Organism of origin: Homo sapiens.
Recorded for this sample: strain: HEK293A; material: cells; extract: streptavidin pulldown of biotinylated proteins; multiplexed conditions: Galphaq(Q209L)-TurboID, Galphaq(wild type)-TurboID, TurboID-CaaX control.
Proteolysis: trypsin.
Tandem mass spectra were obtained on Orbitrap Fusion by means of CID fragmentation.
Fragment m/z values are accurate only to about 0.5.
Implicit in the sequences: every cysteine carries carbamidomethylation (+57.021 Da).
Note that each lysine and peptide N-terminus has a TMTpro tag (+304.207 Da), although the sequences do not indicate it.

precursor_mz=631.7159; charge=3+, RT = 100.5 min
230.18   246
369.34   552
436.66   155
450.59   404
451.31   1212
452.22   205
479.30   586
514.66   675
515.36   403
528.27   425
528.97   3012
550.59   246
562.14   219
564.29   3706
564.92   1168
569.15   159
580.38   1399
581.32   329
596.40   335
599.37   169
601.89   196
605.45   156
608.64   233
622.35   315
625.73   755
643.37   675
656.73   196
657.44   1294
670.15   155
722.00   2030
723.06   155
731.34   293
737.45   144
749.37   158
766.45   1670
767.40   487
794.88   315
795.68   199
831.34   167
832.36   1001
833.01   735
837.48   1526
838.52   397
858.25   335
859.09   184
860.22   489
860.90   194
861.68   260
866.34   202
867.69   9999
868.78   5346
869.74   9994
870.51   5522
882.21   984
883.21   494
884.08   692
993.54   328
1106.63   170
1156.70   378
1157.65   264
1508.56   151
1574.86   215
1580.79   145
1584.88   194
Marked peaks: y1+ +K = 451.31, y2+ +E = 580.38, y3+ +W = 766.45, y4+ +A = 837.48, y6+ +GV = 993.54, y7+ +Y = 1156.70, b1++ +K = 369.34, b3++ +YG = 479.30, b4++ +V = 528.97, b5++ +A = 564.29, b6++ +W = 657.44, b7++ +E = 722.00, parent-H2O+++ = 625.73, y1+ isotope = 452.22, y2+ isotope = 581.32, y3+ isotope = 767.40, y4+ isotope = 838.52, y7+ isotope = 1157.65
Match: KYGVAWEK - secure
PTMs: only the fixed ones; Calculated mass: 1892.1342 Da; Precursor mass error: -4.4 ppm; Explained intensity: 31%; Bond coverage: 7 of 7; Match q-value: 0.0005; Residues whose order the peaks leave open: none